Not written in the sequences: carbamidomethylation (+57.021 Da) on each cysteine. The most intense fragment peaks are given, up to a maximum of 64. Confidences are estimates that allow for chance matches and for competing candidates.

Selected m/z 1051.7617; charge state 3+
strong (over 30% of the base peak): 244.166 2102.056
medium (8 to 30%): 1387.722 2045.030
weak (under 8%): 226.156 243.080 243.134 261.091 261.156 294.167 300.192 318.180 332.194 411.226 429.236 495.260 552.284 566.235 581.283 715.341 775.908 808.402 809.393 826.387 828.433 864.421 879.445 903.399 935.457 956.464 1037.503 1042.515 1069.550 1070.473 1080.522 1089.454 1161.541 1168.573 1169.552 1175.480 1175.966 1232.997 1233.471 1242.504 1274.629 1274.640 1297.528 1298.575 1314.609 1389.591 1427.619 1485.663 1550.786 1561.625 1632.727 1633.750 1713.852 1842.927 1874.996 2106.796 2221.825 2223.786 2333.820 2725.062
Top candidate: SVIEMEN(+0.98)GDDEEGDFGDEDLFHQQGDPK (prob. 0.85)
PTMs: deamidation on N7
Formula: C131H189N33O56S
Monoisotopic mass: 3152.2677 Da
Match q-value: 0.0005
Observed mass: 3152.263 Da
Stretches of unproven order: S1-I3, M5-E6, G8-D9, D10-D14, G16-D19, H22-D26, P27-K28
Annotation: 226.156 [y2-H2O], 244.166 [y2], 300.192 [b3], 411.226 [b4-H2O], 429.236 [b4], 809.393 [y7], 956.464 [y8], 1069.550 [y9], 1089.454 [y19(2+)], 1175.480 [y21(2+)], 1232.997 [y22(2+)], 1485.663 [y13], 1632.727 [y14], 2725.062 [y24]

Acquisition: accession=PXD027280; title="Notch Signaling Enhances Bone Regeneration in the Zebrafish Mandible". Sample: Danio rerio. Homogenized mandible tissue protein (200 µg) digested by FASP with LysC and trypsin, C18 desalted; nanoUPLC 180 min reversed-phase gradient on Q Exactive HF, positive ESI, Top15 data-dependent HCD. Recorded for this sample: material: regenerating mandible tissue. Digestion: trypsin. Data acquired on Q Exactive HF. Processing: isotope clusters collapsed and converted to charge 1; other peaks left as measured.